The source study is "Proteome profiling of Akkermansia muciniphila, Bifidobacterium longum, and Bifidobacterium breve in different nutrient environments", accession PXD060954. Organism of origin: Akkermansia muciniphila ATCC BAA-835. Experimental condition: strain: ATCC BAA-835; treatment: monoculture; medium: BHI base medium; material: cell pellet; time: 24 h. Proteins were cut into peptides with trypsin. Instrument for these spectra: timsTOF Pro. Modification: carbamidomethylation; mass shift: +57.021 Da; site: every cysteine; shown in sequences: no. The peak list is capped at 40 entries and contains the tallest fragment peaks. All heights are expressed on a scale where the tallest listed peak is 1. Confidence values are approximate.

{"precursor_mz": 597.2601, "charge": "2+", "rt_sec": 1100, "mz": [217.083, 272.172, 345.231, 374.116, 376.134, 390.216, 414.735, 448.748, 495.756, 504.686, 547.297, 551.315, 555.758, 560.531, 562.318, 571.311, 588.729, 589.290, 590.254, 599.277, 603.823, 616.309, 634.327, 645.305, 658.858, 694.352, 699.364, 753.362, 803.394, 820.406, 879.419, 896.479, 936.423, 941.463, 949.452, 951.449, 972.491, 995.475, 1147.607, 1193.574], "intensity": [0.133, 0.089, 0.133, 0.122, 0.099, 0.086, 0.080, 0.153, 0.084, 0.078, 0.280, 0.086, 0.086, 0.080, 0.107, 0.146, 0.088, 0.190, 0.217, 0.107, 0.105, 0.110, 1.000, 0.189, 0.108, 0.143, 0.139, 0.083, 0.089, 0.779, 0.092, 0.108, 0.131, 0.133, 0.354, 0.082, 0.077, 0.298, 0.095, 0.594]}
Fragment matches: 547.297 y4, 634.327 y5, 820.406 y6, 949.452 y7, 374.116 b3, 616.309 y5-H2O, 217.083 a2
Hits: {"DEEWSSWVR": "strong"}
Chemical formula: C53H72N14O18 | Share of listed intensity explained: 39% | Backbone bonds with an ion: 4 of 8 | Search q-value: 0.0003 | From protein: Serine/threonine protein kinase (Amuc_0078, B2ULD4) | Position in protein: 712-720 | Taxon: Akkermansia muciniphila | Order not shown by the fragments: D1-E2, S6-R9